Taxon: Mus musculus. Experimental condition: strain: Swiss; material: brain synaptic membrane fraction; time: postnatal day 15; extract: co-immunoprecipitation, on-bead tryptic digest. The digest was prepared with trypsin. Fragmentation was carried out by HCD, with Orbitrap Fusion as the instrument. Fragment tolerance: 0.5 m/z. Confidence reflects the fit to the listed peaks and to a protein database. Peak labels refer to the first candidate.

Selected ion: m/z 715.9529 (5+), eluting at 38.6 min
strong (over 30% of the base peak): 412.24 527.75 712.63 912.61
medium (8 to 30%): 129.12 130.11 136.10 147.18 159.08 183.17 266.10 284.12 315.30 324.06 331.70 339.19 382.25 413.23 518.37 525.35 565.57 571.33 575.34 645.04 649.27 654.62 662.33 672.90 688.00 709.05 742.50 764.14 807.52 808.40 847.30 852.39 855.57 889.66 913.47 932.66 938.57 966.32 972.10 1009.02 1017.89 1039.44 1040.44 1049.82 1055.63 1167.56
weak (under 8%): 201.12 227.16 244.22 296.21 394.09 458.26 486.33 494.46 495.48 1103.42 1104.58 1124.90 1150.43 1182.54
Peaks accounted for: 147.18 -> y(1), 315.30 -> y(3), 412.24 -> y(4), 525.35 -> y(5), 662.33 -> y(6), 331.70 -> y(6)++, 382.25 -> y(7)++, 808.40 -> y(15)++, 458.26 -> b(4), 527.75 -> b(14)+++, 855.57 -> b(15)++, 912.61 -> b(16)++, 654.62 -> b(17)+++, 1124.90 -> b(20)++, 1182.54 -> b(21)++, 129.12 -> y(1)-H2O, 183.17 -> b(2)-H2O, 339.19 -> b(3)-H2O, 712.63 -> precursor-H2O^5, 136.10 -> immonium Y, 413.23 -> y(4) M+1
Peptide call: [+42.0106]-SARTPLPTVNERDTENHTSVDGYTETHIPPAK [confident]
Modifications: acetylation on the N-terminus; Theoretical neutral mass: 3574.7288 Da; Precursor error: -0.2 ppm; Cleavages seen: 13 of 31; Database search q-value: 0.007; Protein match: Serine/threonine-protein kinase MARK1 (Mark1, Q8VHJ5)